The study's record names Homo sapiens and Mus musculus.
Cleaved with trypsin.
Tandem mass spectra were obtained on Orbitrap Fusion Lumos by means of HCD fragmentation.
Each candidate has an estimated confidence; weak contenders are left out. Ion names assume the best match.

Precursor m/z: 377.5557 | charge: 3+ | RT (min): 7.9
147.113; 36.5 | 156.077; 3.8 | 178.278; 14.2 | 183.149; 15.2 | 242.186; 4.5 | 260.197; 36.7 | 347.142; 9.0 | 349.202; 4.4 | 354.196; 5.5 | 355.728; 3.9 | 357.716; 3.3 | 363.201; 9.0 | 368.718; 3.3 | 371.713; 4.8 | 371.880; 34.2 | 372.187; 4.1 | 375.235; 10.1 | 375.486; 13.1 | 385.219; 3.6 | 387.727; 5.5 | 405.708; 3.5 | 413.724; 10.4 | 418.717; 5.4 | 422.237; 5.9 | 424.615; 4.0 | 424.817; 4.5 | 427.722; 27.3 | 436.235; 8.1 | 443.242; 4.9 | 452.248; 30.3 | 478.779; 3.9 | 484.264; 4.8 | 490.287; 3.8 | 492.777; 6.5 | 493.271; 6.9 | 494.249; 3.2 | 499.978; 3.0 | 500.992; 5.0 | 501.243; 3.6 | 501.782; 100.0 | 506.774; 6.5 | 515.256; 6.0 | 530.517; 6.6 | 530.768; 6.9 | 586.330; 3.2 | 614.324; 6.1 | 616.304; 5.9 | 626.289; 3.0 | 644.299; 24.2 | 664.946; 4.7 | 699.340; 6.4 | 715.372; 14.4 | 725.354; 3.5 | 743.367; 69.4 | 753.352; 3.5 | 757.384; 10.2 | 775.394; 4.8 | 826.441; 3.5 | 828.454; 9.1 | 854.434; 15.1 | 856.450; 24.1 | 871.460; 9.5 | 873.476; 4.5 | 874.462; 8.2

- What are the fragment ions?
  147.113 y1 +K; 260.197 y2 +L; 490.287 y4 +TE; 387.727 y6 2+ +RQ; 452.248 y7 2+ +E; 501.782 y8 2+ +V; 371.713 b6 2+; 871.460 b7 +E; 436.235 b7 2+; 492.777 b8 2+ +L; 242.186 y2-H2O; 443.242 y7-H2O 2+; 493.271 y8-NH3 2+; 363.201 b6-NH3 2+; 854.434 b7-NH3; 427.722 b7-NH3 2+; 484.264 b8-NH3 2+; 371.880 precursor-NH3 3+; 385.219 internal-VER; 515.256 internal-ERQT

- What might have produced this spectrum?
  KVERQTELK
Confidence: secure, 99%